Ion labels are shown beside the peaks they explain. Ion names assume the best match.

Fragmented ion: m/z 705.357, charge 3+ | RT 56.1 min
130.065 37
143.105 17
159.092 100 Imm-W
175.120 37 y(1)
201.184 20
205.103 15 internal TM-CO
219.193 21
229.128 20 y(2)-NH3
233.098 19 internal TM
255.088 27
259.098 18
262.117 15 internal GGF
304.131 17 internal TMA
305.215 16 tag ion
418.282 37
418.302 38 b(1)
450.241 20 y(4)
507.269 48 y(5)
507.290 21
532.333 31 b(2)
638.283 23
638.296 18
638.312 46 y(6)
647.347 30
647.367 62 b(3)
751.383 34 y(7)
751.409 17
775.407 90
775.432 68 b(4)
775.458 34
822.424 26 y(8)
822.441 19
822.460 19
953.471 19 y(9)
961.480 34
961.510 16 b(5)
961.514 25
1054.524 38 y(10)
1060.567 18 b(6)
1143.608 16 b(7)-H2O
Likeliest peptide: [iTRAQ8plex]-LNDQWVTMALMGGFAR (99%)
PTMs: an iTRAQ 8-plex tag on the N-terminus; Intensity explained: 59%; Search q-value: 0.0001; Observed mass: 2113.049 Da; Order not fixed by the main ion series: G13-A15

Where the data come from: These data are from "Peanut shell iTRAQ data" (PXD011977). The sample is from Arachis hypogaea. Experimental condition: run type: fraction series; material: shell; extract: high-pH reversed-phase peptide fraction; itraq channels: mixed treatment conditions. The peptides come from proteins digested with trypsin. Spectra were acquired on TripleTOF 5600.